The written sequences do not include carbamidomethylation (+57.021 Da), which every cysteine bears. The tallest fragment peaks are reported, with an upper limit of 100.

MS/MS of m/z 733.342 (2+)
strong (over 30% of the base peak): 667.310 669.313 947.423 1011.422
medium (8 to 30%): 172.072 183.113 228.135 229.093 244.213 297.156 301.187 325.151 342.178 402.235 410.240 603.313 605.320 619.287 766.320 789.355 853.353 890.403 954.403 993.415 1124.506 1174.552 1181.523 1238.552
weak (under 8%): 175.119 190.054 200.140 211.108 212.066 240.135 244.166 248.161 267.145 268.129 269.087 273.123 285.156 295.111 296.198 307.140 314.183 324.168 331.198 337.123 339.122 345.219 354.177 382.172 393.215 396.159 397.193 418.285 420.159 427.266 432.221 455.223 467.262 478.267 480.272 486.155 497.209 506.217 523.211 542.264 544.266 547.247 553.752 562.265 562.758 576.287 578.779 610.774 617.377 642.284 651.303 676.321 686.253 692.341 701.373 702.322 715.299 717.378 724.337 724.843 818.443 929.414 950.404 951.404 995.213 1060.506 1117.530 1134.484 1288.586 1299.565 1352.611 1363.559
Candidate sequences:
1) INGGLGTSM[Oxidation]GCTGPK (firm)
Mods: oxidation on M9 | Monoisotopic mass: 1464.6701 Da | Bonds covered: 12 of 14 | Source protein: UTP--glucose-1-phosphate uridylyltransferase (EHI_000440, C4LZ95) | Precursor neutral mass: 1464.669 Da | Stretches of unproven order: I1-N2, P14-K15
Fragment assignments:
ion	m/z
y10	1011.422
y10-CH4SO	947.423
int NGG	229.093
y8	853.353
b2	228.135
y6	619.287
b4-NH3	325.151
y9	954.403
y13	1238.552
b4	342.178
y8-CH4SO	789.355
y13-CH4SO	1174.552
y3	301.187
y4	402.235
y9-CH4SO	890.403
y10-H2O	993.415
y11	1124.506
y12	1181.523
y7	766.320
b2-NH3	211.108
y13-H2O++	610.774
y7-CH4SO	702.322
b3	285.156
y11-CH4SO	1060.506
y2	244.166
y10-H2O++	497.209
a2	200.140
y12-CH4SO	1117.530
b4-H2O	324.168
a4	314.183
y11++	562.758
y11-H2O++	553.752
p-H2O++ M+1	724.843
p-H2O++	724.337
b3-NH3	268.129
y5	562.265
y10++	506.217
b3-H2O	267.145

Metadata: Organism(s): Entamoeba histolytica HM-1:IMSS. Experimental condition: strain: HM-1:IMSS; material: trophozoites; genotype: empty vector (pEhEx-HA mock); treatment: DSP crosslinking; medium: BIS medium; extract: anti-HA co-immunoprecipitation eluate. The peptides come from proteins digested with trypsin. For these measurements the instrument was Orbitrap Fusion Lumos.